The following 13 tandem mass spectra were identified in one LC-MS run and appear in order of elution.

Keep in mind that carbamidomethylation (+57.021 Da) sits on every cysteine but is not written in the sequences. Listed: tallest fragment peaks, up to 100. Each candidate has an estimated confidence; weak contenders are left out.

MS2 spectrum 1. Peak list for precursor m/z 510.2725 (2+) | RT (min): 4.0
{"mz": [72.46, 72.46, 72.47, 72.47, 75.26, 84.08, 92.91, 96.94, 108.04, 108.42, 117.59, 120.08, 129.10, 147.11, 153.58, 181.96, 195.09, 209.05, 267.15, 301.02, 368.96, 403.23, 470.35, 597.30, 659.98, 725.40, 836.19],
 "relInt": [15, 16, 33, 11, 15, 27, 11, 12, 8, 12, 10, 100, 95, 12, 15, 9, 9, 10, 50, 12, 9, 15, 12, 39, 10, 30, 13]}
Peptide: FFKGHGQAK (very strong, 99%)
Bonds covered: 4 of 8
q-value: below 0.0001
From protein: Small ribosomal subunit protein uS19 (rpsS, A0A0K2G9L0)
Identified fragments: 84.08 [imm K-NH3], 120.08 [imm F], 129.10 [y1-H2O], 147.11 [y1], 195.09 [internal GH], 267.15 [a2], 403.23 [y4], 597.30 [y6], 725.40 [y7]

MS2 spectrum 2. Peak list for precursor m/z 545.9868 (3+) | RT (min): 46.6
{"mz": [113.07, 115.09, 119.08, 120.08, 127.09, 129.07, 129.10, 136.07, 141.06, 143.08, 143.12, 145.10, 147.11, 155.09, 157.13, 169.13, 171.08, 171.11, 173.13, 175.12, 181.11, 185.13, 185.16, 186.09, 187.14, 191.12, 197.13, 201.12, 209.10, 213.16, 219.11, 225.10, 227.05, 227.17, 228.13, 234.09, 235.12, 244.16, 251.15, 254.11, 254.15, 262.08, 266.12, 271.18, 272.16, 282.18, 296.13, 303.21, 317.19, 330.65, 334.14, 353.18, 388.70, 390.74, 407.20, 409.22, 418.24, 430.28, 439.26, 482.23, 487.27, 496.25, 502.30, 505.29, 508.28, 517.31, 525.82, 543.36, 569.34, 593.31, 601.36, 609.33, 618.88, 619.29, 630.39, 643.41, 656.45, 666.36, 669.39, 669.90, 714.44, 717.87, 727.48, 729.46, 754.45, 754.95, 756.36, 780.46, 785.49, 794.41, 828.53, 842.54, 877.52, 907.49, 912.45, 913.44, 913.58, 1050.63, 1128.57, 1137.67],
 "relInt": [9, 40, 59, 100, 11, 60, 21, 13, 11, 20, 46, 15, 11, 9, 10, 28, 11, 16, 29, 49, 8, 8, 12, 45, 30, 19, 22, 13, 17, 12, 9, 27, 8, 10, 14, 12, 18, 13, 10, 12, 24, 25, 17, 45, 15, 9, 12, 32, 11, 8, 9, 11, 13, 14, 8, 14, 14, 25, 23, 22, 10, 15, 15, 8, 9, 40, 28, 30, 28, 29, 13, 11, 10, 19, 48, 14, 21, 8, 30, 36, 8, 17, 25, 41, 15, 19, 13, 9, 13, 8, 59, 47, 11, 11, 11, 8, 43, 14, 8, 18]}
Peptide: GAGLTVSHALVIVDRK (very strong, 99%)
Bonds covered: 14 of 15
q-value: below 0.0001
From protein: Orotate phosphoribosyltransferase (pyrE, A0A0K2G6V4)
Identified fragments: 129.07 [b2], 129.10 [y1-H2O], 147.11 [y1], 186.09 [b3], 254.15 [internal GLT-H2O], 272.16 [internal GLT], 296.13 [internal SHA], 303.21 [y2], 353.18 [b8-H2O++], 388.70 [b9-H2O++], 409.22 [internal SHAL], 418.24 [y3], 517.31 [y4], 525.82 [y9++], 569.34 [y10++], 618.88 [y11++], 630.39 [y5], 669.39 [y12++], 729.46 [y6], 754.45 [y14++], 754.95 [y14++ M+1], 794.41 [b9], 842.54 [y7], 907.49 [b10], 913.58 [y8], 1050.63 [y9], 1137.67 [y10]

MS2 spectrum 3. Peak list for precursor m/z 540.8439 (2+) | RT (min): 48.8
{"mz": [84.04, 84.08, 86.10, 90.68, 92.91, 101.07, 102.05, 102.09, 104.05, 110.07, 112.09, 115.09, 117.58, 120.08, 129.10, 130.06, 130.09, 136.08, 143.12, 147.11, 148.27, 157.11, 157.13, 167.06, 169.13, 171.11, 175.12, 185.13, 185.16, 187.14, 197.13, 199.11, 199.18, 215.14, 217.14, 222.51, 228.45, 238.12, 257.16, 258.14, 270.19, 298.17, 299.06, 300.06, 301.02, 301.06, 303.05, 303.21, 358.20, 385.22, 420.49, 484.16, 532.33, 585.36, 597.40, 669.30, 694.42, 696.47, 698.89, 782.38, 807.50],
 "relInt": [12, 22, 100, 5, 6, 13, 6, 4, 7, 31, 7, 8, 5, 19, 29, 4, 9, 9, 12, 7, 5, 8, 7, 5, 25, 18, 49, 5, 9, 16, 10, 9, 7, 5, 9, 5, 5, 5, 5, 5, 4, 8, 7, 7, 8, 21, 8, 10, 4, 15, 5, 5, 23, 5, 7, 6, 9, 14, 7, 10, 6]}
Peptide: RLDVPLIVR (very strong, 99%)
Bonds covered: 6 of 8
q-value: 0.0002
From protein: tRNA(Ile)-lysidine synthase (tilS, A0A0K2GB77)
Identified fragments: 86.10 [imm L/I], 112.09 [imm R-NH3], 157.11 [y1-H2O], 175.12 [y1], 257.16 [y2-NH3], 270.19 [b2], 385.22 [b3], 532.33 [p-NH3++], 597.40 [y5], 694.42 [b6], 696.47 [y6], 807.50 [b7]

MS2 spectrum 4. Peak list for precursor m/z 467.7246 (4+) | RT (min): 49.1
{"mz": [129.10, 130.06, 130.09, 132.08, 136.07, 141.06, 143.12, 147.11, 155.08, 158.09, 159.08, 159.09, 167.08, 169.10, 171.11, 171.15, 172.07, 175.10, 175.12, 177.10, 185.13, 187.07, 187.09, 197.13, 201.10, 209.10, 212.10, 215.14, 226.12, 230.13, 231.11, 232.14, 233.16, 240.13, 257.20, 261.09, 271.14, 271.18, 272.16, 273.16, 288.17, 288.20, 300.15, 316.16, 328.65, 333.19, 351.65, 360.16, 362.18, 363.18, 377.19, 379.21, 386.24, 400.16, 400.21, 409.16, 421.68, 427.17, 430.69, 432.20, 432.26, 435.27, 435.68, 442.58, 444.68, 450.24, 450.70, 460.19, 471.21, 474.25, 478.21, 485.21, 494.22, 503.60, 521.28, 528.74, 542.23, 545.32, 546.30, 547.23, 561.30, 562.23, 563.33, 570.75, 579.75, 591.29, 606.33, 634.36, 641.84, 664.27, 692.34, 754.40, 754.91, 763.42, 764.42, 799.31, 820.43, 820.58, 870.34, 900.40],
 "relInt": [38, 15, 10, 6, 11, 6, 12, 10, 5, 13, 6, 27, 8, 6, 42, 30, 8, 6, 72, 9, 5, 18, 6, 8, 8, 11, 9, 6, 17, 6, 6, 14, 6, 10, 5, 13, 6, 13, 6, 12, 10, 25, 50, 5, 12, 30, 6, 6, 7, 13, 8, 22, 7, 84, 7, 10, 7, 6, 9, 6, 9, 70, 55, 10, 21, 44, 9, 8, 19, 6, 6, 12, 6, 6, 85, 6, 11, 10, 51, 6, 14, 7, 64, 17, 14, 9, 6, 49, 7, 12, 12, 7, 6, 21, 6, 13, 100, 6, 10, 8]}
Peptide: EGPGHSHDAVNGFQFLR (very strong, 99%)
Bonds covered: 11 of 16
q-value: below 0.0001
From protein: S-transferase (yqjG, A0A0K2GH94)
Identified fragments: 158.09 [y1-NH3], 159.08 [a2], 175.12 [y1], 187.07 [b2], 212.10 [internal GPG], 271.14 [internal VNG], 271.18 [y2-NH3], 288.20 [y2], 351.65 [b7++], 400.16 [b8-H2O++], 409.16 [b8++], 435.27 [y3], 435.68 [b9-H2O++], 444.68 [b9++], 460.19 [b5-H2O], 478.21 [b5], 485.21 [b10-H2O++], 494.22 [b10++], 542.23 [b11-H2O++], 545.32 [y4-H2O], 546.30 [y4-NH3], 547.23 [b6-H2O], 563.33 [y4], 570.75 [b12-H2O++], 579.75 [b12++], 799.31 [b8-H2O], 870.34 [b9-H2O]

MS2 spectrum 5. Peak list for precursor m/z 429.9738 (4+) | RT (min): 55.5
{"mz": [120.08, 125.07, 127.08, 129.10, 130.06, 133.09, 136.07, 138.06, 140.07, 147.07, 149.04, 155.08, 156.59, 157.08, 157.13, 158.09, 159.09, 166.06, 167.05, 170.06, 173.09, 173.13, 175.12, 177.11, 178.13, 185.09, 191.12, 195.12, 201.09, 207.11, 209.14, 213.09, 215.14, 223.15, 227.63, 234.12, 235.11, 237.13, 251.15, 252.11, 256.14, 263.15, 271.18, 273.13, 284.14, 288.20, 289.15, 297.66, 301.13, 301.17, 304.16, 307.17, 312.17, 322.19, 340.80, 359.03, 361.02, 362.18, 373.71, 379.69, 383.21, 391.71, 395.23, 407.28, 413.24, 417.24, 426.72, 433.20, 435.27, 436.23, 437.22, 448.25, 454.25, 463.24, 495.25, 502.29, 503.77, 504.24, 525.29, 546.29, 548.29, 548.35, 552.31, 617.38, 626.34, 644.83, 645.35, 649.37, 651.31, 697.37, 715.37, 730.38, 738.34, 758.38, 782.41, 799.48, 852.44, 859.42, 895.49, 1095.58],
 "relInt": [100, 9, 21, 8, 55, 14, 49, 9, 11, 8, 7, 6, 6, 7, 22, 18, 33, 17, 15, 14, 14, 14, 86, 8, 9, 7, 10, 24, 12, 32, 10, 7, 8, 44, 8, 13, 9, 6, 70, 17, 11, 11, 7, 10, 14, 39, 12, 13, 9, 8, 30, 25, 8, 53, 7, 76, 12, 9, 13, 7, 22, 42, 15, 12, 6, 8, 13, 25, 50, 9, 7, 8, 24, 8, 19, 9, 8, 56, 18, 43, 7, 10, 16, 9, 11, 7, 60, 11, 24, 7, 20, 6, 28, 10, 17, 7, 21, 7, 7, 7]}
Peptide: ALHNWAELHVEELR (very strong, 99%)
Bonds covered: 10 of 13
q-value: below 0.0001
From protein: Putative HTH-type transcriptional regulator YtfH (NITMOv2_1944, A0A0K2GBN6)
Identified fragments: 157.13 [a2], 158.09 [y1-NH3], 159.09 [imm W], 175.12 [y1], 271.18 [y2-NH3], 288.20 [y2], 322.19 [b3], 391.71 [y6++], 417.24 [y3], 436.23 [b4], 448.25 [y7++], 503.77 [y8-H2O++], 546.29 [y4], 548.29 [y9++], 645.35 [y5], 782.41 [y6], 895.49 [y7], 1095.58 [y9]
Likely co-fragmented peptide: HIALISFAEER, charge 3, m/z 429.23; its peaks: 251.15 [b2], 304.16 [y2], 433.20 [y3], 435.27 [b4], 504.24 [y4], 548.35 [b5], 651.31 [y5], 738.34 [y6]

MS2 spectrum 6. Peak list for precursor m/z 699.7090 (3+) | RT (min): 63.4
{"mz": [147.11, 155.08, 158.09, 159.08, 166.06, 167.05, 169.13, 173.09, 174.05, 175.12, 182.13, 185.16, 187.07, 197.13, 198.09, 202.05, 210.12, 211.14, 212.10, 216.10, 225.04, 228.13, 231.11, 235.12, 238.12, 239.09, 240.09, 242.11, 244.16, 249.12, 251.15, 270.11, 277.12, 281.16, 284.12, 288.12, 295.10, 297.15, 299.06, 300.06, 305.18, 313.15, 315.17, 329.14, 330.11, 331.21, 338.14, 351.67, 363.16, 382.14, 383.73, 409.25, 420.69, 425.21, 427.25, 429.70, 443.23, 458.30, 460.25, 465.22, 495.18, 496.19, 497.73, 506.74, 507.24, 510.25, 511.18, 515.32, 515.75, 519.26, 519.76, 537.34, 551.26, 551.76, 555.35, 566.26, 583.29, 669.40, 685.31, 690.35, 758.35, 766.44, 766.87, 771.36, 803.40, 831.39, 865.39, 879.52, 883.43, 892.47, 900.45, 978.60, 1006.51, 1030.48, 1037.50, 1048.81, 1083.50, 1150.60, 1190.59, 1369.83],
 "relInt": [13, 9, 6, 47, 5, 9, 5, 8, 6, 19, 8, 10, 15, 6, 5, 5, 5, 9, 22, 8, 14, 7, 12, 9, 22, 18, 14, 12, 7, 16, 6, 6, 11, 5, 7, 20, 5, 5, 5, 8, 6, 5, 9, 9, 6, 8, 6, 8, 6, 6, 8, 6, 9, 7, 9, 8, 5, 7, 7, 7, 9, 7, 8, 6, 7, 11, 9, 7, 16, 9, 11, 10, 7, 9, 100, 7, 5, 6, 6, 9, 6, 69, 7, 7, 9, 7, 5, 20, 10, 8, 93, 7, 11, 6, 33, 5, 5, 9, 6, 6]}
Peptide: QSVQSATSSATAVIPNPPTIK (very strong, 99%)
Bonds covered: 10 of 20
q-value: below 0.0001
From protein: Uncharacterized protein (NITMOv2_3625, A0A0K2GHC7)
Identified fragments: 147.11 [y1], 198.09 [b2-H2O], 216.10 [b2], 297.15 [b3-H2O], 315.17 [b3], 383.73 [y7++], 409.25 [internal PPTI], 425.21 [b4-H2O], 443.23 [b4], 458.30 [y4], 537.34 [y5-H2O], 555.35 [y5], 583.29 [b6-H2O], 669.40 [y6], 685.31 [b7-NH3], 766.44 [y7], 771.36 [b8-H2O], 879.52 [y8], 978.60 [y9], 1030.48 [b11-H2O]

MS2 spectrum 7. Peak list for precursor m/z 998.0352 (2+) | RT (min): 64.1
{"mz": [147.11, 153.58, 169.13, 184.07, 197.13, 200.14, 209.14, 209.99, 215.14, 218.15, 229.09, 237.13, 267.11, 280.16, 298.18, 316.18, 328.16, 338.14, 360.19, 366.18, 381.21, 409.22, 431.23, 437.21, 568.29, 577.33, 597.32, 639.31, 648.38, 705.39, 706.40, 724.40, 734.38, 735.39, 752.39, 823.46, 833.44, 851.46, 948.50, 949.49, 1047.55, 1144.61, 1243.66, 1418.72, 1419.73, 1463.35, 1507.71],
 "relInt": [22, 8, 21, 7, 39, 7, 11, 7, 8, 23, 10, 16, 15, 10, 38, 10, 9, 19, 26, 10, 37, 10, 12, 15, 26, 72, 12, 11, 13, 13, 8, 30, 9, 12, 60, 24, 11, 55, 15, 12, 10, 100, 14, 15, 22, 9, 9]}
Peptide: ITTVAEHVPVGWGAPVYAK (very strong, 99%)
Bonds covered: 10 of 18
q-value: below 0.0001
From protein: Chorismate synthase (aroC, A0A0K2GA01)
Identified fragments: 147.11 [y1], 197.13 [b2-H2O], 200.14 [y2-H2O], 209.14 [internal HV-CO], 215.14 [b2], 218.15 [y2], 237.13 [internal HV], 267.11 [internal EH], 298.18 [b3-H2O], 316.18 [b3], 338.14 [internal AEH], 360.19 [internal PVY], 366.18 [internal EHV], 381.21 [y3], 431.23 [internal APVY], 437.21 [internal VAEH], 568.29 [internal PVGWGA], 577.33 [y5], 597.32 [b6-H2O], 705.39 [y7], 724.40 [a7], 734.38 [b7-H2O], 752.39 [b7], 823.46 [a8], 833.44 [b8-H2O], 851.46 [b8], 948.50 [b9], 1047.55 [y10], 1144.61 [y11], 1243.66 [y12], 1418.72 [b14], 1419.73 [b14 M+1]

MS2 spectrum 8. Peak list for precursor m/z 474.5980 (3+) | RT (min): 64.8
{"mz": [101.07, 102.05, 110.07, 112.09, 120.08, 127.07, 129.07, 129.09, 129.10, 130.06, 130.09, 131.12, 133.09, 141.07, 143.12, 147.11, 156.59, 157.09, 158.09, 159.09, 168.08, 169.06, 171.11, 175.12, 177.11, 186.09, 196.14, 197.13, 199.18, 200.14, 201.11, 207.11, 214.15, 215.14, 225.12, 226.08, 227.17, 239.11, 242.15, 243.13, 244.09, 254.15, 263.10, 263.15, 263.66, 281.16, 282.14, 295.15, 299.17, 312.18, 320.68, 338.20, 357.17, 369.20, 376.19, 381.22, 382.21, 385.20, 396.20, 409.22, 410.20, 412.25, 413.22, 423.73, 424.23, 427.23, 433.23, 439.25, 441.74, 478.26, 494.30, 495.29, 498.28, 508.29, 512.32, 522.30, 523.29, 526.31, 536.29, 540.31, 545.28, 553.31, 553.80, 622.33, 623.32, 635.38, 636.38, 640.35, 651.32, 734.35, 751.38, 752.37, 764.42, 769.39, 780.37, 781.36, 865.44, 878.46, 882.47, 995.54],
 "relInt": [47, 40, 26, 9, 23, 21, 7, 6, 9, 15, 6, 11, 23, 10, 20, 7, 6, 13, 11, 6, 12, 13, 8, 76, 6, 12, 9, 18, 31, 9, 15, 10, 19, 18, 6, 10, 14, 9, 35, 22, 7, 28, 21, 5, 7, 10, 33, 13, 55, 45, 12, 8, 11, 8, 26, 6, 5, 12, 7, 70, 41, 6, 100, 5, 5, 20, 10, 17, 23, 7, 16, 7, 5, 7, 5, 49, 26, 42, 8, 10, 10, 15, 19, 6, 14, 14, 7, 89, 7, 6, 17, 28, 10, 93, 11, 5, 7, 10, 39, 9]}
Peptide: QGLQILENLTHR (very strong, 99%)
Bonds covered: 10 of 11
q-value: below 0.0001
From protein: Glutamate synthase [NADPH] large chain (gltB, A0A0K2GHL8)
Identified fragments: 101.07 [a1], 102.05 [imm E], 110.07 [imm H], 112.09 [imm R-NH3], 143.12 [internal GL-CO], 156.59 [y2++], 158.09 [a2], 168.08 [b2-H2O], 169.06 [b2-NH3], 171.11 [internal GL], 175.12 [y1], 186.09 [b2], 197.13 [internal LT-H2O], 199.18 [internal IL-CO], 207.11 [y3++], 214.15 [internal LQ-CO], 215.14 [internal LT], 225.12 [internal LE-H2O], 226.08 [internal EN-H2O], 227.17 [internal IL], 239.11 [internal TH], 242.15 [internal LQ], 243.13 [internal LE], 244.09 [internal EN], 263.66 [y4++], 281.16 [b3-H2O], 282.14 [b3-NH3], 295.15 [y2-NH3], 299.17 [b3], 312.18 [y2], 320.68 [y5++], 357.17 [internal LEN], 376.19 [y6-H2O++], 385.20 [y6++], 396.20 [y3-NH3], 409.22 [b4-H2O], 410.20 [b4-NH3], 412.25 [internal GLQI], 413.22 [y3], 427.23 [b4], 433.23 [y7-NH3++], 441.74 [y7++], 498.28 [y8++], 508.29 [y4-H2O], 512.32 [a5], 522.30 [b5-H2O], 523.29 [b5-NH3], 526.31 [y4], 540.31 [b5], 553.31 [y9-H2O++], 553.80 [y9-NH3++], 622.33 [y5-H2O], 623.32 [y5-NH3], 635.38 [b6-H2O], 640.35 [y5], 751.38 [y6-H2O], 752.37 [y6-NH3], 764.42 [b7-H2O], 769.39 [y6], 865.44 [y7-NH3], 878.46 [b8-H2O], 882.47 [y7]

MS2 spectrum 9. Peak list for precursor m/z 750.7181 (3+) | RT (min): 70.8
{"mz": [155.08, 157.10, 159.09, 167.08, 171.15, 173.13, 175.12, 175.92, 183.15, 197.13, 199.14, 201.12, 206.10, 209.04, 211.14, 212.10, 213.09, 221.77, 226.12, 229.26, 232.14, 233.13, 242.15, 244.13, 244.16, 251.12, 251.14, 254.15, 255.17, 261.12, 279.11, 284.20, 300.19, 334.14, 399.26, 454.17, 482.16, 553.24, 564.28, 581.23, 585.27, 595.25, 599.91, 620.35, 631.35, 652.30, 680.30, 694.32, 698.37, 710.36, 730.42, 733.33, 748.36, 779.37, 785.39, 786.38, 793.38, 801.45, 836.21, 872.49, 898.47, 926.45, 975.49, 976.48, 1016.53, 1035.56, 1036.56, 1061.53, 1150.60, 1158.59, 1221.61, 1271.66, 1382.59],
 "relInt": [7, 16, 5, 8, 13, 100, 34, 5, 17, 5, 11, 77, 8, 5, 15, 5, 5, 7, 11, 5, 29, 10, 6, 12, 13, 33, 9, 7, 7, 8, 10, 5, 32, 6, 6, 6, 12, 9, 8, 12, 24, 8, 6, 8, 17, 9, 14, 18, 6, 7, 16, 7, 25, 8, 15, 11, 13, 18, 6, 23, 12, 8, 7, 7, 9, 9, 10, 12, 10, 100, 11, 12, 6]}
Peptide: SLVVVDDNHLPYLSISAHDR (very strong, 99%)
Bonds covered: 10 of 19
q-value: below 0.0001
From protein: Uncharacterized protein (NITMOv2_4842, A0A0K2GJS9)
Identified fragments: 171.15 [internal VV-CO], 173.13 [a2], 175.12 [y1], 183.15 [internal LP-CO], 199.14 [internal VV], 201.12 [b2], 211.14 [internal LP], 233.13 [internal PY-CO], 261.12 [internal PY], 300.19 [b3], 399.26 [b4], 482.16 [internal DDNH], 585.27 [y5], 710.36 [b7-H2O], 785.39 [y7], 898.47 [y8], 926.45 [y16++], 1061.53 [y9], 1158.59 [y10], 1271.66 [y11]

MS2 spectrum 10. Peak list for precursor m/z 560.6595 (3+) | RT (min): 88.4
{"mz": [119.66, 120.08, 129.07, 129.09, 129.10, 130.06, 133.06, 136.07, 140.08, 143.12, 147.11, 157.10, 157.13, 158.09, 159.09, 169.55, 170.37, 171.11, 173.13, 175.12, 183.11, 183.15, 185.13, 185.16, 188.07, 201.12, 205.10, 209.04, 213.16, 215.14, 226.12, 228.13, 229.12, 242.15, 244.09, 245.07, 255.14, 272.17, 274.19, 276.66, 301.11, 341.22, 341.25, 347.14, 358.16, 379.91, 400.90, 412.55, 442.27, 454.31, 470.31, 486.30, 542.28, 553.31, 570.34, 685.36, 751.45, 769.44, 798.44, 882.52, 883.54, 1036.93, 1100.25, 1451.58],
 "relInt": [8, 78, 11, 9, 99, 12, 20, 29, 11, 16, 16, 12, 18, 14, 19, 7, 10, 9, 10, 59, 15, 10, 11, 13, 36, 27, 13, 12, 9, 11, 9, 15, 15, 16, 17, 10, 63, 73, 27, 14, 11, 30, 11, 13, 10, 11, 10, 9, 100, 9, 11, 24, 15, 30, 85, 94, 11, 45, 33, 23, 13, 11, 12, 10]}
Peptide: VKLAIEDLLDQGLPR (very strong, 98%)
Bonds covered: 8 of 14
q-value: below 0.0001
From protein: Type I restriction enzyme endonuclease subunit (NITMOv2_1464, A0A0K2GA96)
Identified fragments: 143.12 [internal GL-CO], 157.13 [internal LA-CO], 158.09 [y1-NH3], 171.11 [internal GL], 175.12 [y1], 185.13 [internal LA], 201.12 [internal DL-CO], 229.12 [internal DL], 244.09 [internal DQ], 255.14 [y2-NH3], 272.17 [y2], 301.11 [internal DQG], 341.25 [b3], 442.27 [y4], 553.31 [y5-NH3], 570.34 [y5], 685.36 [y6], 769.44 [b7], 798.44 [y7], 882.52 [b8]

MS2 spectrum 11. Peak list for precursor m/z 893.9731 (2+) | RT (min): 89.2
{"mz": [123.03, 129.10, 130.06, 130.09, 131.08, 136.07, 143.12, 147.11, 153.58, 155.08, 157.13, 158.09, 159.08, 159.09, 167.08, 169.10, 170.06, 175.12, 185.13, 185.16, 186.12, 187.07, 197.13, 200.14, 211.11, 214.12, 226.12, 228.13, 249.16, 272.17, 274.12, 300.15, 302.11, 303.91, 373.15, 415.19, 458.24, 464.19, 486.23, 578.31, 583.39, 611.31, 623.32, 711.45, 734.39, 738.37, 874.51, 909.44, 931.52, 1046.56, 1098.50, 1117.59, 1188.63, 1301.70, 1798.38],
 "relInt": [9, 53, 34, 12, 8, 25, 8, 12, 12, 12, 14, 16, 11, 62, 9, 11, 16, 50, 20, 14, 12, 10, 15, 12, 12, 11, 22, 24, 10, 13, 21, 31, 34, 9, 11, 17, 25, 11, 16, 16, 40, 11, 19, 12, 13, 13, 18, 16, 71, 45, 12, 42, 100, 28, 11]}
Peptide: LADWLAADGYQPVLVR (very strong, 99%)
Bonds covered: 11 of 15
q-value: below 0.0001
From protein: Response regulatory domain-containing protein (NITMOv2_3973, A0A0K2GIB5)
Identified fragments: 136.07 [imm Y], 157.13 [a2], 158.09 [y1-NH3], 159.08 [internal AD-CO], 159.09 [imm W], 175.12 [y1], 185.13 [b2], 187.07 [internal AD], 197.13 [internal PV], 226.12 [internal QP], 274.12 [internal DW-CO], 300.15 [b3], 302.11 [internal DW], 373.15 [internal ADW], 415.19 [internal DWL], 458.24 [a4], 486.23 [b4], 583.39 [y5], 711.45 [y6], 874.51 [y7], 931.52 [y8], 1046.56 [y9], 1117.59 [y10], 1188.63 [y11], 1301.70 [y12]

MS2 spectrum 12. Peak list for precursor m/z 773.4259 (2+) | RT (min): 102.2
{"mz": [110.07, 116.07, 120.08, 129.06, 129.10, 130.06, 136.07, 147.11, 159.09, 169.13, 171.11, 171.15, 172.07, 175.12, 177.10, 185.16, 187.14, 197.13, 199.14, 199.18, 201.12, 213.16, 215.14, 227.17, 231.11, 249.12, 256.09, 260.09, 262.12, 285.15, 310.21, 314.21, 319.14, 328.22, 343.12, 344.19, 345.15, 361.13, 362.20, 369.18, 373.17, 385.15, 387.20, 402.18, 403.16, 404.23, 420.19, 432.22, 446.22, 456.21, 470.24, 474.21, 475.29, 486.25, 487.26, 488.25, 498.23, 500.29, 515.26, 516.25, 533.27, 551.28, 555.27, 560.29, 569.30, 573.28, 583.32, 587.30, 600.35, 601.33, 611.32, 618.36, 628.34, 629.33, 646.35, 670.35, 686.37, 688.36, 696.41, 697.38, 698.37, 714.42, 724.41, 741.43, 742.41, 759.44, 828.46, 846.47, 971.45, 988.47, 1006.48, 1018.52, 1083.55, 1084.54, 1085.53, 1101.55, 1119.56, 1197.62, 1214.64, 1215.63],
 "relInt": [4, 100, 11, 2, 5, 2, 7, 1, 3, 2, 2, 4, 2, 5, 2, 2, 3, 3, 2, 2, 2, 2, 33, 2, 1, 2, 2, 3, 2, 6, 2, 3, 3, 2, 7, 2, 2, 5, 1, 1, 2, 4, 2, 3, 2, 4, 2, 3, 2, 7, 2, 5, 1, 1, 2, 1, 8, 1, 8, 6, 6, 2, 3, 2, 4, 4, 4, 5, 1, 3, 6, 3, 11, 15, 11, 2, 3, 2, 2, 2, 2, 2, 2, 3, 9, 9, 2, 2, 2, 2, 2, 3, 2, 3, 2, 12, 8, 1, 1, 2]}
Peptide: IGNFTLISGDTIVVP (very strong, 99%)
Bonds covered: 12 of 14
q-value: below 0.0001
From protein: Uncharacterized protein (NITMOv2_3415, A0A0K2GGR2)
Identified fragments: 116.07 [y1], 120.08 [imm F], 171.11 [b2], 171.15 [internal VV-CO], 172.07 [internal GN], 185.16 [internal IV-CO], 197.13 [y2-H2O], 199.14 [internal VV], 199.18 [internal LI-CO], 201.12 [internal IS], 213.16 [internal IV], 215.14 [y2], 227.17 [internal LI], 231.11 [internal FT-H2O], 249.12 [internal FT], 260.09 [internal SGD], 262.12 [internal NF], 285.15 [b3], 310.21 [internal TLI-H2O], 314.21 [y3], 319.14 [internal GNF], 328.22 [internal TLI], 344.19 [internal FTL-H2O], 361.13 [internal SGDT], 362.20 [internal FTL], 373.17 [internal ISGD], 404.23 [a4], 420.19 [internal GNFT], 432.22 [b4], 475.29 [internal FTLI], 515.26 [b5-H2O], 516.25 [b5-NH3], 533.27 [b5], 628.34 [b6-H2O], 629.33 [b6-NH3], 646.35 [b6], 741.43 [b7-H2O], 742.41 [b7-NH3], 759.44 [b7], 828.46 [b8-H2O], 846.47 [b8], 1018.52 [b10], 1101.55 [b11-H2O], 1119.56 [b11], 1214.64 [b12-H2O], 1215.63 [b12-NH3]

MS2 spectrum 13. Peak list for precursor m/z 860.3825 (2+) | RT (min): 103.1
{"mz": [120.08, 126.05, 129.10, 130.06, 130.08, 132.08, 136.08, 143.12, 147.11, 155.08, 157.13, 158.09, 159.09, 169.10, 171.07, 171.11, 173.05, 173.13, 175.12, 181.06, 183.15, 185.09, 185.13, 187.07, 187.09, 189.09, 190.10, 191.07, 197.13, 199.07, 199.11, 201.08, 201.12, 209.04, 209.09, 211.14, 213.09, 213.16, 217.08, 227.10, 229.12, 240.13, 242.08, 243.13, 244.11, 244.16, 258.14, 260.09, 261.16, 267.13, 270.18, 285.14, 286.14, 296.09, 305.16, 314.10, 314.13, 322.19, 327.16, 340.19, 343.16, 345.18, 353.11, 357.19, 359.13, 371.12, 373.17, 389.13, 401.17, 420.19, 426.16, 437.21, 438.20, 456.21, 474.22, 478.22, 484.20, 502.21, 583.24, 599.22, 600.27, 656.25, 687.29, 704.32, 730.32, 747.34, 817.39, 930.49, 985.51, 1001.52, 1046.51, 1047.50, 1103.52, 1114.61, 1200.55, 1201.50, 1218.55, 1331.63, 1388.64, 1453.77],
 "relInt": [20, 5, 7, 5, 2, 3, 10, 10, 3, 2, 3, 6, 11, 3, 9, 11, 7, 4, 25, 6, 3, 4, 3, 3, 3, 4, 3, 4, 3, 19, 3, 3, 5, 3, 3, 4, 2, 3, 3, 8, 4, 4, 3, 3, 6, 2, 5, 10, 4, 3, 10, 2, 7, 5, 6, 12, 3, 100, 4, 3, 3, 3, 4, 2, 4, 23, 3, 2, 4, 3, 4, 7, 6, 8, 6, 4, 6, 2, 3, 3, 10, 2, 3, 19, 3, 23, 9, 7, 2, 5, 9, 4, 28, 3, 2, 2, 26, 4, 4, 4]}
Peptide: ESDGLDGWLFYDFR (very strong, 99%)
Bonds covered: 11 of 13
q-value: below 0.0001
From protein: Peptidase M24 (NITMOv2_0188, A0A0K2G6Q5)
Identified fragments: 120.08 [imm F], 136.08 [imm Y], 143.12 [internal GL-CO], 158.09 [y1-NH3], 159.09 [imm W], 171.11 [internal GL], 173.05 [internal DG], 175.12 [y1], 189.09 [a2], 199.07 [b2-H2O], 201.12 [internal LD-CO], 217.08 [b2], 229.12 [internal LD], 242.08 [internal SDG-H2O], 244.11 [internal GW], 260.09 [internal SDG], 261.16 [internal LF], 286.14 [internal DGL], 305.16 [y2-NH3], 314.10 [b3-H2O], 322.19 [y2], 343.16 [internal GLDG], 357.19 [internal GWL], 359.13 [internal DGW], 371.12 [b4-H2O], 373.17 [internal SDGL], 389.13 [b4], 401.17 [internal DGLD], 420.19 [y3-NH3], 426.16 [internal FYD], 437.21 [y3], 474.22 [a5], 484.20 [b5-H2O], 502.21 [b5], 583.24 [y4-NH3], 599.22 [b6-H2O], 600.27 [y4], 656.25 [b7-H2O], 730.32 [y5-NH3], 747.34 [y5], 1046.51 [y7], 1103.52 [y8], 1200.55 [y9-H2O], 1218.55 [y9], 1331.63 [y10], 1388.64 [y11]

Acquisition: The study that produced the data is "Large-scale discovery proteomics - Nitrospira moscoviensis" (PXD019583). Taxon: Nitrospira moscoviensis. The sample: run type: fraction series; strain: M-1; genome: NZ_CP011801.1; material: cells; medium: NOB mineral salts medium with nitrite; setting: membrane bioreactor, steady state; extract: soluble protein fraction, high pH reversed-phase fractionated; fraction: high pH fraction 6. Protease: trypsin. Instrument for these spectra: Q Exactive.